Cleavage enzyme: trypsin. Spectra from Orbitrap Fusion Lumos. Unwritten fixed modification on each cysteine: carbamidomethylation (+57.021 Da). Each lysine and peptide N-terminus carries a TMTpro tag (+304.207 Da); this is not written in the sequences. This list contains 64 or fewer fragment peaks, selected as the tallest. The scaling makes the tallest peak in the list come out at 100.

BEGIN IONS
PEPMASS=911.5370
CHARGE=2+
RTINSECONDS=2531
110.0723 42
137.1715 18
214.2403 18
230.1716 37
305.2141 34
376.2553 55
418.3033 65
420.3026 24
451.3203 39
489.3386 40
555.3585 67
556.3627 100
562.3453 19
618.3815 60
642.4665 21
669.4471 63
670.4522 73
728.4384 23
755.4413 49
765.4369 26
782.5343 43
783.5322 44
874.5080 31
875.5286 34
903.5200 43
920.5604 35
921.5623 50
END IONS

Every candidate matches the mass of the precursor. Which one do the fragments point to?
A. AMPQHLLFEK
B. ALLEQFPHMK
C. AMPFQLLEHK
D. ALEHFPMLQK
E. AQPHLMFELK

ALEHFPMLQK (D). The number of matched b and y ions is 2 for A, 3 for B, 2 for C, 6 for D and 2 for E.

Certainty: 99%
Interpreted peaks:
618.38  b3
376.26  b1
755.44  b4
110.07  immonium H
489.34  b2
451.32  y1
920.56  y5
305.21  intact tag